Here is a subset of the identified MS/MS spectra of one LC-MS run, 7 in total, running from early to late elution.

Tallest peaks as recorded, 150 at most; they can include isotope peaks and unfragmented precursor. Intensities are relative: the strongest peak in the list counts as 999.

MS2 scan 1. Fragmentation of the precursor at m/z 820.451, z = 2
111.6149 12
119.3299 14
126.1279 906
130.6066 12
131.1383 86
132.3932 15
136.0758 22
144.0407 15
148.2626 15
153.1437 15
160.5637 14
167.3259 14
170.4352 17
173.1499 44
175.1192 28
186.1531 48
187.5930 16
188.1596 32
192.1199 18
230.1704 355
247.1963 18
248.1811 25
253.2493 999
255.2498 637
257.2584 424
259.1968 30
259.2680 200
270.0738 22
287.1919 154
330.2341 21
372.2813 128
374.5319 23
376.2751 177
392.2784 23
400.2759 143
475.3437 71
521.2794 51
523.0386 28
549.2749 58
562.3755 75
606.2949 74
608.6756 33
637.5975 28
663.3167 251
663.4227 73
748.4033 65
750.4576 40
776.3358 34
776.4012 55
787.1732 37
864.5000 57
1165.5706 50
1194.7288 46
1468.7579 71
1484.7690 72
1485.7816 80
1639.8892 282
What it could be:
1. [+229.1629]-GLC[+45.9877]GGINSTSVK[+229.1629] (90%)
Observed mass: 1638.887 Da
Interpreted peaks:
| m/z | ion |
|---|---|
| 126.1279 | reporter |
| 230.1704 | intact tag |
| 1639.8892 | p |
| 663.3167 | b5 |
| 376.2751 | y1 |
| 287.1919 | b1 |
| 400.2759 | b2 |
| 372.2813 | a2 |
| 131.1383 | reporter |
| 562.3755 | y3 |
| 606.2949 | b4 |
| 663.4227 | y4 |
| 475.3437 | y2 |
| 748.4033 | a6 |
| 549.2749 | b3 |
| 864.5000 | y6 |
| 776.4012 | b6 |
| 521.2794 | a3 |
| 750.4576 | y5 |
| 259.1968 | a1 |

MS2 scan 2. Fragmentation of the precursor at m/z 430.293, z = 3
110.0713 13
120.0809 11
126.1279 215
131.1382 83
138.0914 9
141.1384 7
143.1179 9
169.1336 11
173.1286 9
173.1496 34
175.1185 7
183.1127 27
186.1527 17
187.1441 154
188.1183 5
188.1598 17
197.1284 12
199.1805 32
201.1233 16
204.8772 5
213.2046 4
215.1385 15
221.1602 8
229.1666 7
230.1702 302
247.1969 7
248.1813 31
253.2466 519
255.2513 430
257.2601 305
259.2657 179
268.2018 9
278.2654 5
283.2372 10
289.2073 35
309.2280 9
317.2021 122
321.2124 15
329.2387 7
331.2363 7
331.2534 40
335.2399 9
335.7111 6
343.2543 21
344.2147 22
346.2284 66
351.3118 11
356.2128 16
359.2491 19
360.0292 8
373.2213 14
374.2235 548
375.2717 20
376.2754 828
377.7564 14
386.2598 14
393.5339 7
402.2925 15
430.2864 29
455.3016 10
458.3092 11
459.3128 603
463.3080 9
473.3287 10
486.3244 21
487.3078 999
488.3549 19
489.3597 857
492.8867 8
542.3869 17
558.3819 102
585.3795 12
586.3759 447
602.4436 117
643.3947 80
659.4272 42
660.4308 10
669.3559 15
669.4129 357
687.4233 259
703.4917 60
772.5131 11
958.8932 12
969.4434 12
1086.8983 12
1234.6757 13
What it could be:
1. [TMT6plex]-SGIVTIIK[TMT6plex] (99%)
Modifications: a TMT 6/10/11-plex tag on the N-terminus and a TMT 6/10/11-plex tag on K8; Source protein: Glucose-1-phosphate adenylyltransferase (agpS2, Q43816); Location: 490-497; Species: Pisum sativum; Observed mass: 1287.857 Da; Order not fixed by the main ion series: none
Interpreted peaks:
| m/z | ion |
|---|---|
| 487.3078 | b3 |
| 489.3597 | y2 |
| 376.2754 | y1 |
| 459.3128 | a3 |
| 374.2235 | b2 |
| 586.3759 | b4 |
| 669.4129 | b5-H2O |
| 230.1702 | intact tag |
| 687.4233 | b5 |
| 126.1279 | reporter |
| 187.1441 | internal TI-CO |
| 317.2021 | b1 |
| 602.4436 | y3 |
| 558.3819 | a4 |
| 131.1382 | reporter |
| 346.2284 | a2 |
| 703.4917 | y4 |
| 659.4272 | a5 |
| 289.2073 | a1 |
| 183.1127 | internal VT-H2O |
| 359.2491 | y1-NH3 |
| 201.1233 | internal VT |
| 356.2128 | b2-H2O |
| 215.1385 | internal TI |
| 197.1284 | internal TI-H2O |
| 660.4308 | a5+i |
| 173.1286 | internal VT-CO |

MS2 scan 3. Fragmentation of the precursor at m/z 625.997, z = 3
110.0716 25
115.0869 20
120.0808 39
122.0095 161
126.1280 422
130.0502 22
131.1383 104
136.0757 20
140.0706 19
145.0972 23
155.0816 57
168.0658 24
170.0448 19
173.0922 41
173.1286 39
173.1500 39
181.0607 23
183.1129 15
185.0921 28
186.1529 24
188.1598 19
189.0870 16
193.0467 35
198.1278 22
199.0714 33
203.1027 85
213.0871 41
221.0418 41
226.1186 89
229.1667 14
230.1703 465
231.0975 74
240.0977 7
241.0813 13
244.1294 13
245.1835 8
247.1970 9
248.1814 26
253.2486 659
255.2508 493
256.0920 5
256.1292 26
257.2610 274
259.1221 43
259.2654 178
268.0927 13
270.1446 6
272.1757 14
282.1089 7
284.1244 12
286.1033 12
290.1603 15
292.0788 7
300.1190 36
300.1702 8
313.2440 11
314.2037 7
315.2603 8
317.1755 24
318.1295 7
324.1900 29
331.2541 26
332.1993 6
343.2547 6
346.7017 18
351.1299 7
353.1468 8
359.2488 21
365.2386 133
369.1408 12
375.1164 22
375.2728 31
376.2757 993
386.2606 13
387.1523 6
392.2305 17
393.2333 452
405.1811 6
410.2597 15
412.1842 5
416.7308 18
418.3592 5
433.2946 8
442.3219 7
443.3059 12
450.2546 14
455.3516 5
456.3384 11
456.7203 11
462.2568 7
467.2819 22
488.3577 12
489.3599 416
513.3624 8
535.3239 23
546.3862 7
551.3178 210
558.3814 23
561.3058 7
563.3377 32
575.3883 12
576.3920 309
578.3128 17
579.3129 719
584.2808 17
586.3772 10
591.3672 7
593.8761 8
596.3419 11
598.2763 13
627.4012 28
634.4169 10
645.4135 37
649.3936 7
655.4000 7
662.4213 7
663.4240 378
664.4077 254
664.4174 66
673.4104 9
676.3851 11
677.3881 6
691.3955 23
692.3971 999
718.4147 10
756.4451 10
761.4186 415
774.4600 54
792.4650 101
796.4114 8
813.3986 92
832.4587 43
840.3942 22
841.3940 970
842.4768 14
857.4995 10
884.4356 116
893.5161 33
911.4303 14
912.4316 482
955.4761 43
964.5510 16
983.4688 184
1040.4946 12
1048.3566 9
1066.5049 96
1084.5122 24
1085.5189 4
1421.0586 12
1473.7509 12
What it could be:
1. [+229.1629]-YWLC[+45.9877]AATESSIK[+229.1629] (90%)
Source protein: Guanine nucleotide-binding protein subunit beta (KIW84_070133, A0A9D4VEV3); Location: 247-258; Species: Pisum sativum; Observed mass: 1874.969 Da
Interpreted peaks:
| m/z | ion |
|---|---|
| 692.3971 | b3 |
| 376.2757 | y1 |
| 841.3940 | b4 |
| 579.3129 | b2 |
| 912.4316 | b5 |
| 230.1703 | intact tag |
| 393.2333 | b1 |
| 126.1280 | reporter |
| 489.3599 | y2 |
| 663.4240 | y4 |
| 576.3920 | y3 |
| 664.4077 | a3 |
| 551.3178 | a2 |
| 983.4688 | b6 |
| 365.2386 | a1 |
| 884.4356 | a5 |
| 131.1383 | reporter |
| 792.4650 | y5 |
| 1066.5049 | b7-H2O |
| 813.3986 | a4 |
| 226.1186 | internal AAT-H2O |
| 203.1027 | internal TE-CO |
| 231.0975 | internal TE |
| 155.0816 | internal AT-H2O |
| 774.4600 | y5-H2O |
| 955.4761 | a6 |
| 173.0922 | internal AT |
| 213.0871 | internal TE-H2O |
| 221.0418 | internal C[+45.9877]A |
| 645.4135 | y4-H2O |
| 300.1190 | internal TES-H2O |
| 193.0467 | internal C[+45.9877]A-CO |
| 893.5161 | y6 |
| 1084.5122 | b7 |
| 558.3814 | y3-H2O |
| 145.0972 | internal AT-CO |
| 359.2488 | y1-NH3 |
| 136.0757 | imm Y |
| 584.2808 | y9-NH3²⁺ |
| 964.5510 | y7 |
| 272.1757 | internal WL-CO |
| 244.1294 | internal AAT |
| 245.1835 | y2²⁺ |
| 300.1702 | internal WL |
| 318.1295 | internal TES |
| 561.3058 | b2-H2O |
| 292.0788 | internal C[+45.9877]AA |
| 1085.5189 | b7+i |

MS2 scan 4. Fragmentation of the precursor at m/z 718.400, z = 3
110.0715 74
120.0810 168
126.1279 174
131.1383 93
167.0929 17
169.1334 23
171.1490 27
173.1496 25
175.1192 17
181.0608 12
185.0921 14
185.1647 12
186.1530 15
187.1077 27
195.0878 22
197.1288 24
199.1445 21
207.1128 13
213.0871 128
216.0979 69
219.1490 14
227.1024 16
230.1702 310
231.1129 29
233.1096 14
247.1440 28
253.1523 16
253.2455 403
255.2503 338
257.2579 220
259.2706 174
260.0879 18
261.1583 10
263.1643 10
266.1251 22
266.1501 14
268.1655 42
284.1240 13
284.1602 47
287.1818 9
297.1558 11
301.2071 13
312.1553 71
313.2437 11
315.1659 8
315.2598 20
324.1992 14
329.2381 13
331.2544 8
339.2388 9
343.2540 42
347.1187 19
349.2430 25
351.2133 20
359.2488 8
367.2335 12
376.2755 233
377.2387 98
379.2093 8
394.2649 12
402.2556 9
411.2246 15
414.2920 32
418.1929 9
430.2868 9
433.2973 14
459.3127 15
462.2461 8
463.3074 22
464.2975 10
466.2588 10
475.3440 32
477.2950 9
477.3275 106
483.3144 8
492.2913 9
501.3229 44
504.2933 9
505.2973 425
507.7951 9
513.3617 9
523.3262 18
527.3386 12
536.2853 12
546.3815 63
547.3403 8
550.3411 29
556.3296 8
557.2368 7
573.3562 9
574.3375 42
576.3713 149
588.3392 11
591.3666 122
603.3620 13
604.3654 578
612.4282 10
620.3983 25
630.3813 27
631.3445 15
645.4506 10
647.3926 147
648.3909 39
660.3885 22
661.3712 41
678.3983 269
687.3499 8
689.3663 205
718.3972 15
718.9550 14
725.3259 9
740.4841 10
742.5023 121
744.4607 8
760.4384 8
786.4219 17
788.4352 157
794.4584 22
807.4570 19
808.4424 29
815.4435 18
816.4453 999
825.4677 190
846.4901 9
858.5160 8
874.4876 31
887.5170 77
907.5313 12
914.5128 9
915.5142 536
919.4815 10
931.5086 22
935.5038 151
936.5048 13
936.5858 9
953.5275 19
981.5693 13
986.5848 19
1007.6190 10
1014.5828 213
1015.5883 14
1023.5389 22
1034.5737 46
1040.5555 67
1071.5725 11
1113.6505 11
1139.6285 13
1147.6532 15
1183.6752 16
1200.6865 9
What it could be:
1. [TMT6plex]-FQVPDVVVSQFSNTK[TMT6plex] (90%)
Modifications: a TMT 6/10/11-plex tag on the N-terminus and a TMT 6/10/11-plex tag on K15; Source protein: Probable glucan 1,3-alpha-glucosidase (KIW84_051910, A0A9D5AGN1); Location: 106-120; Species: Pisum sativum; Observed mass: 2152.178 Da; Order not fixed by the main ion series: P4-D5
Interpreted peaks:
| m/z | ion |
|---|---|
| 816.4453 | b5 |
| 604.3654 | b3 |
| 915.5142 | b6 |
| 505.2973 | b2 |
| 230.1702 | intact tag |
| 678.3983 | y4 |
| 376.2755 | y1 |
| 1014.5828 | b7 |
| 825.4677 | y5 |
| 126.1279 | reporter |
| 120.0810 | imm F |
| 576.3713 | a3 |
| 213.0871 | internal PD |
| 591.3666 | y3 |
| 477.3275 | y2 |
| 377.2387 | b1 |
| 131.1383 | reporter |
| 887.5170 | a6 |
| 312.1553 | internal VPD |
| 216.0979 | internal SQ |
| 1040.5555 | y7 |
| 574.3375 | y3-NH3 |
| 661.3712 | y4-NH3 |
| 808.4424 | y5-NH3 |
| 187.1077 | internal VS |
| 171.1490 | internal VV-CO |
| 349.2430 | a1 |
| 197.1288 | internal VP |
| 169.1334 | internal VP-CO |
| 1023.5389 | y7-NH3 |
| 660.3885 | y4-H2O |
| 199.1445 | internal VV |
| 953.5275 | y6 |
| 986.5848 | a7 |
| 807.4570 | y5-H2O |
| 411.2246 | internal VPDV |
| 459.3127 | y2-H2O |
| 185.0921 | internal PD-CO |
| 1015.5883 | b7+i |
| 1139.6285 | y8 |
| 1113.6505 | b8 |
| 297.1558 | internal VSQ-H2O |
| 573.3562 | y3-H2O |
| 1200.6865 | b9 |
| 287.1818 | y3-H2O²⁺ |
| 315.1659 | internal VSQ |
| 359.2488 | y1-NH3 |

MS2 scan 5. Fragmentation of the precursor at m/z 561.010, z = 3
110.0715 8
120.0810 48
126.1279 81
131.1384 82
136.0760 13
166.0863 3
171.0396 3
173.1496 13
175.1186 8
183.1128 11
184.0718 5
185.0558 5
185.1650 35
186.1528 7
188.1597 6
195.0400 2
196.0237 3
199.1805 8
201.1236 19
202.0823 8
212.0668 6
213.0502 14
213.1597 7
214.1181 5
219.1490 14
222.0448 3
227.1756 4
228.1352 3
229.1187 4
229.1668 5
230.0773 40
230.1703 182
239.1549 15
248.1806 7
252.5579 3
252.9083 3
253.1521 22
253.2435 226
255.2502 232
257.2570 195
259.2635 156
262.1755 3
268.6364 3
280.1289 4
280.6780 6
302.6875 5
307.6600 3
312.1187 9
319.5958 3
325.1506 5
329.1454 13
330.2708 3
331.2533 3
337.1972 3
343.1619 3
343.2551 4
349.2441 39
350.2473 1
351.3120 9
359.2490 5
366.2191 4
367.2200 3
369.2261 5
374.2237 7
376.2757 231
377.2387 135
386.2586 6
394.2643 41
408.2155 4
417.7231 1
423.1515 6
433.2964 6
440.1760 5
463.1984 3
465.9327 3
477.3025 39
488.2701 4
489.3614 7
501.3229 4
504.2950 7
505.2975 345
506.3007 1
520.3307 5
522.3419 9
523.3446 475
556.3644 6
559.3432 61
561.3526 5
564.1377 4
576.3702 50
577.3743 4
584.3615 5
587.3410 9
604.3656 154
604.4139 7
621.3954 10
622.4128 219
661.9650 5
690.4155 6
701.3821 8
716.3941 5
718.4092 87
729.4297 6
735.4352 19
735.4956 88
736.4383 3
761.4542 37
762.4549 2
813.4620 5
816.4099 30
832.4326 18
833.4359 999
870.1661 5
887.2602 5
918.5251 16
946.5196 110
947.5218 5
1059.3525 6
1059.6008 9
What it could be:
1. [TMT6plex]-FQVNDILVFK[TMT6plex] (99%)
Modifications: a TMT 6/10/11-plex tag on the N-terminus and a TMT 6/10/11-plex tag on K10; Source protein: Phytocyanin domain-containing protein (KIW84_056788, A0A9D4X463); Location: 51-60; Species: Pisum sativum; Observed mass: 1680.008 Da; Order not fixed by the main ion series: none
Interpreted peaks:
| m/z | ion |
|---|---|
| 833.4359 | b5 |
| 523.3446 | y2 |
| 505.2975 | b2 |
| 376.2757 | y1 |
| 622.4128 | y3 |
| 230.1703 | intact tag |
| 604.3656 | b3 |
| 377.2387 | b1 |
| 946.5196 | b6 |
| 735.4956 | y4 |
| 718.4092 | b4 |
| 131.1384 | reporter |
| 126.1279 | reporter |
| 576.3702 | a3 |
| 120.0810 | imm F |
| 230.0773 | internal ND |
| 477.3025 | a2 |
| 349.2441 | a1 |
| 185.1650 | internal LV-CO |
| 816.4099 | b5-NH3 |
| 201.1236 | internal DI-CO |
| 918.5251 | a6 |
| 329.1454 | internal VND |
| 587.3410 | b3-NH3 |
| 1059.6008 | b7 |
| 202.0823 | internal ND-CO |
| 199.1805 | internal IL-CO |
| 701.3821 | b4-NH3 |
| 213.1597 | internal LV |
| 690.4155 | a4 |
| 947.5218 | b6+i |
| 359.2490 | y1-NH3 |
| 214.1181 | internal VN |
| 229.1187 | internal DI |
| 488.2701 | b2-NH3 |
| 577.3743 | a3+i |
| 227.1756 | internal IL |
| 262.1755 | y2²⁺ |
| 343.1619 | internal NDI |
| 228.1352 | internal QV |
| 350.2473 | a1+i |
| 506.3007 | b2+i |

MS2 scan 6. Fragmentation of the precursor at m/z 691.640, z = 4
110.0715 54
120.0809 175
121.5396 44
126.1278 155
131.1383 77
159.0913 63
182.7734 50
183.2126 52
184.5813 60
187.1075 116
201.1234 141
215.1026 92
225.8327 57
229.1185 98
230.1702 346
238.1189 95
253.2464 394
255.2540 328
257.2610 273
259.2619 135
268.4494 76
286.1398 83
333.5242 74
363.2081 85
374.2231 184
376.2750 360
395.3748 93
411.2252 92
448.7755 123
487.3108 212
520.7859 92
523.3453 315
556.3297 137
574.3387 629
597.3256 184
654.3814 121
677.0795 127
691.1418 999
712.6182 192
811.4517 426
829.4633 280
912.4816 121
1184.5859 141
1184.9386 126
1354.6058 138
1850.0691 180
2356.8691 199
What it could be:
1. [TMT6plex]-SGLSPGTLLDVLDLGAISNGMFK[TMT6plex] (90%)
Modifications: a TMT 6/10/11-plex tag on the N-terminus and a TMT 6/10/11-plex tag on K23; Source protein: Oxidoreductase glyr1 (KIW84_045388, A0A9D5AX55); Location: 193-215; Species: Pisum sativum; Observed mass: 2762.531 Da; Order not fixed by the main ion series: S1-G2, P5-T7, L8-I17, S18-G20
Interpreted peaks:
| m/z | ion |
|---|---|
| 574.3387 | b4 |
| 811.4517 | b7-H2O |
| 376.2750 | y1 |
| 230.1702 | intact tag |
| 523.3453 | y2 |
| 829.4633 | b7 |
| 487.3108 | b3 |
| 597.3256 | internal PGTLLD |
| 374.2231 | b2 |
| 120.0809 | imm F |
| 126.1278 | reporter |
| 201.1234 | internal LS |
| 556.3297 | b4-H2O |
| 654.3814 | y3 |
| 912.4816 | y6 |
| 187.1075 | internal DV-CO |
| 229.1185 | internal LD |
| 215.1026 | internal DV |
| 286.1398 | internal DLG |
| 131.1383 | reporter |

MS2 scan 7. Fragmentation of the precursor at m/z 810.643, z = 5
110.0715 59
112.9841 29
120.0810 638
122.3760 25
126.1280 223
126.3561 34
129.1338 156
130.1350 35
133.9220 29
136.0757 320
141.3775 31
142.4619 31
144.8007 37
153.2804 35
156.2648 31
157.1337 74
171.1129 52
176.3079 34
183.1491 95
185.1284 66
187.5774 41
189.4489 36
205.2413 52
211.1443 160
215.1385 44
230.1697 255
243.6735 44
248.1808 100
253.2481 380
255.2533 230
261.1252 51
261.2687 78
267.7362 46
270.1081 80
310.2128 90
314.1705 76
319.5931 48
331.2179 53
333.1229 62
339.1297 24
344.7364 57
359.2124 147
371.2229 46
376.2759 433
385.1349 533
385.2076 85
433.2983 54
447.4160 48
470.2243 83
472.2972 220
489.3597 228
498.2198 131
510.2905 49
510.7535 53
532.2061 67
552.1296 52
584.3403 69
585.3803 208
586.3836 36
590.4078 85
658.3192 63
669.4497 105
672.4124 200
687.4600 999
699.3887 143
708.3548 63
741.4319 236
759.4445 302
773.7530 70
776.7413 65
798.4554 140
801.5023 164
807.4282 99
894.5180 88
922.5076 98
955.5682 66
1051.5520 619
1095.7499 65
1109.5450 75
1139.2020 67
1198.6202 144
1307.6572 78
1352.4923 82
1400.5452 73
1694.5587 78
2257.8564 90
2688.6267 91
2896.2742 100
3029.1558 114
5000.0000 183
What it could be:
1. [TMT6plex]-ELLSSYEFPGDDIPIVSGSALLALEALM[Oxidation]ANPTLK[TMT6plex] (90%)
Modifications: a TMT 6/10/11-plex tag on the N-terminus, oxidation on M28 and a TMT 6/10/11-plex tag on K34; Observed mass: 4048.179 Da; Order not fixed by the main ion series: P9-L27, M28-A29
Interpreted peaks:
| m/z | ion |
|---|---|
| 687.4600 | y4 |
| 120.0810 | imm F |
| 1051.5520 | b7 |
| 385.1349 | internal PGDD |
| 376.2759 | y1 |
| 136.0757 | imm Y |
| 759.4445 | b5 |
| 230.1697 | intact tag |
| 741.4319 | b5-H2O |
| 489.3597 | y2 |
| 126.1280 | reporter |
| 472.2972 | b2 |
| 585.3803 | b3 |
| 672.4124 | b4 |
| 801.5023 | y5 |
| 211.1443 | internal IP |
| 129.1338 | reporter |
| 359.2124 | b1 |
| 1198.6202 | b8 |
| 498.2198 | internal PGDDI |
| 669.4497 | y4-H2O |
| 922.5076 | b6 |
| 183.1491 | internal IP-CO |
| 310.2128 | internal PIV |
| 894.5180 | a6 |
| 385.2076 | internal ALEA |
| 590.4078 | y3 |
| 270.1081 | internal PGD |
| 314.1705 | internal ALE |
| 157.1337 | internal AL-CO |
| 185.1284 | internal AL |
| 333.1229 | internal M[Oxidation]AN |
| 331.2179 | a1 |
| 261.1252 | internal LM[Oxidation] |
| 510.2905 | y7²⁺ |
| 215.1385 | internal TL |
| 586.3836 | b3+i |
| 130.1350 | reporter |

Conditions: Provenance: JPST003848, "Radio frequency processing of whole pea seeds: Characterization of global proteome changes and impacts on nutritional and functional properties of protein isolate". The origin of the sample is Lathyrus oleraceus subsp. oleraceus. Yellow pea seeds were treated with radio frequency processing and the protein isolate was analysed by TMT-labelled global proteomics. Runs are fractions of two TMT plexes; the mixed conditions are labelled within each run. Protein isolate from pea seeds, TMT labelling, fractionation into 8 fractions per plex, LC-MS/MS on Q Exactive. Sample details: material: seed protein isolate. The protease used was trypsin. For these measurements the instrument was Q Exactive.